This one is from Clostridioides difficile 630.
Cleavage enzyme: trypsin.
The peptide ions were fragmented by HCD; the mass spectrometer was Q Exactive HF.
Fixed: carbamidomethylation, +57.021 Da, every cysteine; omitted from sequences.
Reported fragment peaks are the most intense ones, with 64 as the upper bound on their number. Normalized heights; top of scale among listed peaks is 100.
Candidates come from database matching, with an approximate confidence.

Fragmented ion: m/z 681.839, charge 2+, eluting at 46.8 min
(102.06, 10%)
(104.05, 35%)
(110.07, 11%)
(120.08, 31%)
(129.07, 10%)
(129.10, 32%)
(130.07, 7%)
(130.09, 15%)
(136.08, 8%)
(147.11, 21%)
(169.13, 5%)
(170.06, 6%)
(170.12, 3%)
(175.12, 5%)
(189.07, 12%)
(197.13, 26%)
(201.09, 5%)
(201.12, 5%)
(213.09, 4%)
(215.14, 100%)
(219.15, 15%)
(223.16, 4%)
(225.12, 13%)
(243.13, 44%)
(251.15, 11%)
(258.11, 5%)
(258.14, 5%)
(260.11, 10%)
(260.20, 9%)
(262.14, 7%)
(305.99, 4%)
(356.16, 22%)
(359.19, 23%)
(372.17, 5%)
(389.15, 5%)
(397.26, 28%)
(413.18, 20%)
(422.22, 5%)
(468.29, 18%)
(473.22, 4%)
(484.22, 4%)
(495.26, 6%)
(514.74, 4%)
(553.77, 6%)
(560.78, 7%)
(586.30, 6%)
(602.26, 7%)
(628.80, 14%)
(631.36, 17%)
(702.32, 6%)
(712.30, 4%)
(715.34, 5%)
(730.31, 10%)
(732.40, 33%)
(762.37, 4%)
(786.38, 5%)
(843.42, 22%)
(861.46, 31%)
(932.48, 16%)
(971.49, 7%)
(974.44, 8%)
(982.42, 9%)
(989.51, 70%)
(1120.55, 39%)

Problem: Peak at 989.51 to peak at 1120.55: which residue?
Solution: The separation is 131.04, consistent with methionine (M) at residue mass 131.04.

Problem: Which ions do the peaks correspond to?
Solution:
147.11: y1 +K
260.20: y2 +L
397.26: y3 +H
468.29: y4 +A
631.36: y5 +Y
732.40: y6 +T
932.48: y8 +AE
989.51: y9 +G
495.26: y9(2+)
1120.55: y10 +M
560.78: y10(2+)
243.13: b2 +EL
129.10: y1-H2O
130.09: y1-NH3
422.22: y7-H2O(2+)
971.49: y9-H2O
225.12: b2-H2O
356.16: b3-H2O
413.18: b4-H2O
484.22: b5-H2O
102.06: a1
215.14: a2
129.07: internal GA
189.07: internal MG
201.09: internal AE
223.16: internal HL-CO
251.15: internal HL
258.11: internal GAE
260.11: internal MGA
372.17: internal YAH
389.15: internal MGAE
473.22: internal TYAH
104.05: Imm-M
110.07: Imm-H
136.08: Imm-Y

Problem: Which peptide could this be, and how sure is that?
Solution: ELMGAETYAHLK (high)

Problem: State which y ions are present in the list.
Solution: y1, y2, y3, y4, y5, y6, y8, y9 and y10.

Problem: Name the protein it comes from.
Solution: ABC-type transport system, sugar-family ATP-binding protein (CD630_24560, Q182E3), residues 315 to 326.

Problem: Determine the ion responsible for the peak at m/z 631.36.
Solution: Peak at m/z 631.36, assigned y5: the last 5 residues (YAHLK), charge 1+.

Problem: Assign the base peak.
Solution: The annotation at m/z 215.14 is a2, which stands for the first 2 residues (EL), charge 1+, minus CO.